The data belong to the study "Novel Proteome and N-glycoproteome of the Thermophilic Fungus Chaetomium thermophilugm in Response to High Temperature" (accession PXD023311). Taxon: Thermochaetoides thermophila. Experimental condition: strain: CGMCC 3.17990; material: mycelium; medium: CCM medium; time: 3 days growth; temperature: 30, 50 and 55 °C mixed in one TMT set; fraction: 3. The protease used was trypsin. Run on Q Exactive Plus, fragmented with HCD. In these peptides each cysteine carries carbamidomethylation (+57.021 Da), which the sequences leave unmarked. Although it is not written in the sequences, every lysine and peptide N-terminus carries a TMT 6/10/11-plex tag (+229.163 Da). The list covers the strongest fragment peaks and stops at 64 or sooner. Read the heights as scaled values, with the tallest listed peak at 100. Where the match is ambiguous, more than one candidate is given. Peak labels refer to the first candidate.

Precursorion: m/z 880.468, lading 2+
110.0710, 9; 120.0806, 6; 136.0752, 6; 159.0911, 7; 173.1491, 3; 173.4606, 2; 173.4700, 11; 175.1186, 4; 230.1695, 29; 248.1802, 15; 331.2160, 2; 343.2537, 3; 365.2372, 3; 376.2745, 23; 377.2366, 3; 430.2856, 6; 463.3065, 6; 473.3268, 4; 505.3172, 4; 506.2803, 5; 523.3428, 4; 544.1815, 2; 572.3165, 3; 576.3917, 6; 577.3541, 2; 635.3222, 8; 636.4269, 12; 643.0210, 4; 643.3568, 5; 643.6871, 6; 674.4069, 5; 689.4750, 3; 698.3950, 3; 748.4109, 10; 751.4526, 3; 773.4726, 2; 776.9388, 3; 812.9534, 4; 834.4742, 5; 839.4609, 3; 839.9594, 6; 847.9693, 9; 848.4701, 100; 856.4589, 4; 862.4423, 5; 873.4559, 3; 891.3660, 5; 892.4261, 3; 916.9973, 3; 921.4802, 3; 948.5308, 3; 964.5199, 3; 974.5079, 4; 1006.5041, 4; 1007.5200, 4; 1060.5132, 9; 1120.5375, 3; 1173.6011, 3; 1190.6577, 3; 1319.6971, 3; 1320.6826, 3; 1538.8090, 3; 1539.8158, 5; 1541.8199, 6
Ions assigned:
mz,ion
376.2745,y1+
523.3428,y2+
636.4269,y3+
751.4526,y4+
377.2366,b1+
506.2803,b2+
635.3222,b3+
748.4109,b4+
862.4423,b5+
948.5308,y6-CH4SO+
1190.6577,y8-CH4SO+
1319.6971,y9-CH4SO+
1060.5132,b7-CH4SO+
1173.6011,b8-CH4SO+
848.4701,precursor-CH4SO++
120.0806,imm. F
230.1695,tag ion
Best hit: FEELNM(ox)DLFK (very high, 99%)
PTMs: oxidation on M6
Elemental formula: C75[13C]8H128N14[15N]2O23S
Theoretical neutral mass: 1758.9268 Da
Share of listed intensity explained: 52%
Protein: Endoplasmic reticulum chaperone BiP (CTHT_0044200, G0S916)
Protein's organism: Chaetomium thermophilum
Residues the ladder does not order: none